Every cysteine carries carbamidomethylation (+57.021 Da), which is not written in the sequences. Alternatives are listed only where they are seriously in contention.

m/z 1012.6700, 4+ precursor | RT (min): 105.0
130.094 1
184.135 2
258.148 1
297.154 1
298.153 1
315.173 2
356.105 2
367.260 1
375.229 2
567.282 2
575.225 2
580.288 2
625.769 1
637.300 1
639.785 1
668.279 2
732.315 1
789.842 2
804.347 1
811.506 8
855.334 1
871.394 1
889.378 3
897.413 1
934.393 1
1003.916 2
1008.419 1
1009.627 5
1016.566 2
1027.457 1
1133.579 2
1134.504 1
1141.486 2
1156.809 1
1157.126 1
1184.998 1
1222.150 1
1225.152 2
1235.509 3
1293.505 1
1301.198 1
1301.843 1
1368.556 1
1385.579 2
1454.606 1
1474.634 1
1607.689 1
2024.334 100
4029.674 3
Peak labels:
y2-18	258.148
b3-18	297.154
y3	375.229
y10(2+)	567.282
b6	580.288
b7	637.300
b13(2+)	668.279
b14(2+)	732.315
y14(2+)	804.347
b9-18	871.394
b9	889.378
prec-17(4+)	1008.419
y10	1133.579
b11	1141.486
y32(3+)	1156.809
y22(2+)	1184.998
b35(3+)	1225.152
y23(2+)	1235.509
b37(3+)	1301.198
y26(2+)	1385.579
y13-18	1474.634
y14	1607.689
prec(2+)	2024.334
Call: NSIAGHGHDHDHGQDTGGSNSTEEDEDDAAMREAEVEK
Estimated probability: 90%
Formula: C158H239N53O71S | Calculated mass: 4046.6441 Da | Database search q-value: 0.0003 | Order not fixed by the main ion series: N1-H6, H8-D9, H10-D11, G17-E24, D25-D28, A29-E35, V36-E37

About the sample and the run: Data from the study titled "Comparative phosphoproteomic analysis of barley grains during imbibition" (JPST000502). The sample: organism: Hordeum vulgare; strain: Golden Promise; material: embryo; extract: phosphopeptide enrichment (HAMMOC, titania). Enzyme: trypsin. Data were collected on TripleTOF 5600.